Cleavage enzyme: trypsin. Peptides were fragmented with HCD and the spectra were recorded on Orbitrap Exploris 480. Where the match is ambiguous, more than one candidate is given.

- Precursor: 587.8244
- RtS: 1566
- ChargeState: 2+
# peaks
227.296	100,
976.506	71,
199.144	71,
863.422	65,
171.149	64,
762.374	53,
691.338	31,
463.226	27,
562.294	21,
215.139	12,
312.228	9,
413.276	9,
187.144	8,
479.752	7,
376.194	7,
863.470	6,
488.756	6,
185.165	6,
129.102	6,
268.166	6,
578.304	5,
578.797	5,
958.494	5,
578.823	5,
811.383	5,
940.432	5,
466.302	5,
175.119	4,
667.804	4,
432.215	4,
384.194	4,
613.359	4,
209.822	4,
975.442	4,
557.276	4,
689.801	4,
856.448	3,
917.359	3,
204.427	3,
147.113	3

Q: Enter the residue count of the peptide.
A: 12 residues in total.

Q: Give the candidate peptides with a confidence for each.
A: VVLTAEVSGGSR
Reliability: 99%
Lower-ranked matches: none

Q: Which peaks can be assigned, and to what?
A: 171.149 (a_2), 175.119 (y_1), 187.144 (int(LT-CO)), 199.144 (b_2), 215.139 (int(LT)), 312.228 (b_3), 376.194 (y_4), 413.276 (b_4), 432.215 (y_9^2), 463.226 (y_5), 466.302 (b_5-H2O), 479.752 (y_10-H2O^2), 488.756 (y_10^2), 562.294 (y_6), 578.823 (parent-H2O^2), 613.359 (b_6), 691.338 (y_7), 762.374 (y_8), 863.422 (y_9), 958.494 (y_10-H2O), 976.506 (y_10)

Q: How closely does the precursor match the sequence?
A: Calculated m/z 587.8250 implies an error of -0.9 ppm.

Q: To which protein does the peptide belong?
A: Sortilin (SORT1, Q99523), residues 182 to 193.

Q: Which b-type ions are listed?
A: b2, b3, b4 and b6.

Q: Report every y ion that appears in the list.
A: y1, y4, y5, y6, y7, y8, y9 and y10.